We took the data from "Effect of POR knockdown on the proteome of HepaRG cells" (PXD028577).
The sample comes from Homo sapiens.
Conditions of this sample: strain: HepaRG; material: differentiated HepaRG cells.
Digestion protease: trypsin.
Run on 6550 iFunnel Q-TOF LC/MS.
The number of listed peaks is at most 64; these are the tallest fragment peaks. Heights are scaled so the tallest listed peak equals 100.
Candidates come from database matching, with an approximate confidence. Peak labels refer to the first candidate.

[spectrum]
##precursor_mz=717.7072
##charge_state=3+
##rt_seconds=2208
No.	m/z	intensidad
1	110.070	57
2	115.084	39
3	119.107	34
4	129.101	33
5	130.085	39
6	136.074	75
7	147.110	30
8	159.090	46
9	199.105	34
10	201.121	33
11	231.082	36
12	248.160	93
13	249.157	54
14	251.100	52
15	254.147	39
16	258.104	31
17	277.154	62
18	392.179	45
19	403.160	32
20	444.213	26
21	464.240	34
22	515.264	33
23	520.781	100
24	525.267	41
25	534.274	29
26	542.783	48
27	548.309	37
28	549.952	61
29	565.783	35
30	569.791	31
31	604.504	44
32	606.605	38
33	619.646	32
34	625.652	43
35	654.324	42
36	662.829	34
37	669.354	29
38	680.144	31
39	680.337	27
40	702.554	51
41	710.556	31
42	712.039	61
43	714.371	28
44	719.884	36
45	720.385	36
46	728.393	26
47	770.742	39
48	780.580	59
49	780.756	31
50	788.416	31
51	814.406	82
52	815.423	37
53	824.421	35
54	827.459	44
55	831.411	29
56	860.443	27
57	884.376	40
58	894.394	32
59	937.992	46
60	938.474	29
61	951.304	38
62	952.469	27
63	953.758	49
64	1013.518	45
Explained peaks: 248.160 y2 +TK, 714.371 y6, 827.459 y7 +L, 1013.518 y9 +AD, 542.783 y10^2 +A, 669.354 y13^2 +PGV, 719.884 y14^2 +T, 788.416 y15^2 +H, 937.992 y18^2 +DIA, 625.652 y18^3, 277.154 b2 +LY, 392.179 b3 +D, 814.406 b7, 534.274 b10^2 +PGV, 569.791 b11^2 +A, 662.829 b13^2 +AD, 831.411 b16^2 +LSH, 952.469 b18^2 +IE, 129.101 y1-H2O, 130.085 y1-NH3, 815.423 y16-NH3^2, 525.267 b10-H2O^2, 249.157 a2, 712.039 precursor-NH3^3, 199.105 internal-TP, 201.121 internal-LS, 254.147 internal-PGV, 110.070 imm. H, 136.074 imm. Y, 720.385 y14^2 M+1
Possible peptides: {"LYDIAHTPGVAADLSHIETK": 0.99}
Modified residues: none | Calculated monoisotopic mass: 2150.1008 Da | Precursor error: -0.5 ppm | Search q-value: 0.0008 | Source protein: Malate dehydrogenase, mitochondrial (MDH2, P40926) | Cleavage: one end was not made by the enzyme | Order taken from the database: L1-Y2, I4-A5, P8-V10, A12-D13, S15-H16, I17-E18, T19-K20